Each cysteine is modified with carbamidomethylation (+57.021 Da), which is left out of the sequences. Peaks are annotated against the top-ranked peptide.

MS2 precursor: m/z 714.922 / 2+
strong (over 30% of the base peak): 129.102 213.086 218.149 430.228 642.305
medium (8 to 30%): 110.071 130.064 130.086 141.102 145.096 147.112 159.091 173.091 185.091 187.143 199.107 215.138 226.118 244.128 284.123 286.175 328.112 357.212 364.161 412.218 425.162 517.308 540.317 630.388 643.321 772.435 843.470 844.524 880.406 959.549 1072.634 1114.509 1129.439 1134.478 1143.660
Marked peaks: y1 +K (147.112) | y4 +NQK (517.308) | y5 +I (630.388) | y7 +TI (844.524) | y8 +D (959.549) | y9 +I (1072.634) | y10 +A (1143.660) | b2 +TA (173.091) | b3 +I (286.175) | b4 +A (357.212) | y1-H2O (129.102) | y1-NH3 (130.086) | a2 (145.096)
Suggested sequence: TAIAIDTIINQKK (prob. 99%)
Monoisotopic mass: 1427.8348 Da
Share of listed intensity explained: 40%
Bonds covered: 8 of 12
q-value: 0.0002
Order not fixed by the main ion series: T1-A2, T7-I8, N10-K12

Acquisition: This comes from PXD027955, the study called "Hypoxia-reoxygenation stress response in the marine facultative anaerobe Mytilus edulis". Sample origin: Mytilus edulis. Experimental condition: material: digestive gland mitochondria; extract: phosphoprotein enrichment; treatment: normoxic control. The protein sample was treated with trypsin for digestion. The mass spectrometer was Q Exactive.